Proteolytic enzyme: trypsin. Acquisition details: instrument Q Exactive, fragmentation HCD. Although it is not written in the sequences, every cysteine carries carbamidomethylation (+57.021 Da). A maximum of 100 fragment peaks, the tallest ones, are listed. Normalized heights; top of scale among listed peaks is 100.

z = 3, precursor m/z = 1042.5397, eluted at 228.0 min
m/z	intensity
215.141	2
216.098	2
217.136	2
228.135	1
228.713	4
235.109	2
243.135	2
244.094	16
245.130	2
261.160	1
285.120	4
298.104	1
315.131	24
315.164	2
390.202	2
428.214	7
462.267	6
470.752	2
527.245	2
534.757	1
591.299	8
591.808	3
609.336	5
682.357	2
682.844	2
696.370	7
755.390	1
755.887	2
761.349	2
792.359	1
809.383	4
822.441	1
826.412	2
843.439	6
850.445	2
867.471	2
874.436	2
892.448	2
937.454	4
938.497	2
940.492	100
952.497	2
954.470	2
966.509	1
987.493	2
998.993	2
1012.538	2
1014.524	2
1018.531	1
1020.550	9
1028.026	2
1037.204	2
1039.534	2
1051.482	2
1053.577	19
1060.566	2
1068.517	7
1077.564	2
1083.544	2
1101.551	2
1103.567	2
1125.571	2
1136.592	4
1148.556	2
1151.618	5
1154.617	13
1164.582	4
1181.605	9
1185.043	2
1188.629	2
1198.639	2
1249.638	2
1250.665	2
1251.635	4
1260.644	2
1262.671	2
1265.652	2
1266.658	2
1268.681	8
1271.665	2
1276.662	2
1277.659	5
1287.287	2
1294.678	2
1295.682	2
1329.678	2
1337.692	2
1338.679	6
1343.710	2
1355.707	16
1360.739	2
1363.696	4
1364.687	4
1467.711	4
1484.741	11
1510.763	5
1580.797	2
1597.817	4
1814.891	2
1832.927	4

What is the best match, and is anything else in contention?
NEAINGNLQNILSFLESNTLPFSFSSLR - 0.99

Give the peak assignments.
int. TL 215.141, a2 216.098, int. PF-CO 217.136, int. IN 228.135, int. SF 235.109, int. LE 243.135, b2 244.094, int. PF 245.130, int. FL 261.160, b3-NH3 298.104, b3 315.131, int. FLE 390.202, b4 428.214, y4 462.267, y8(2+) 470.752, y5 609.336, y6 696.370, b8-NH3 809.383, b8 826.412, y7 843.439, b9-NH3 937.454, y8 940.492, b9 954.470, y18-H2O(2+) 1020.550, b10-NH3 1051.482, y9 1053.577, b10 1068.517, y19-H2O(2+) 1077.564, y10 1154.617, b11-NH3 1164.582, b11 1181.605, y21-NH3(2+) 1198.639, y11-H2O 1250.665, y11-NH3 1251.635, y11 1268.681, b12-H2O 1276.662, b12-NH3 1277.659, b12 1294.678, b12+i 1295.682, y12-H2O 1337.692, y12-NH3 1338.679, y12 1355.707, b13-H2O 1363.696, b13-NH3 1364.687, y13-NH3 1467.711, y13 1484.741, b14-H2O 1510.763, y14-NH3 1580.797, y14 1597.817, y16-NH3 1814.891

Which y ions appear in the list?
y4, y5, y6, y7, y8, y9, y10, y11, y12, y13 and y14.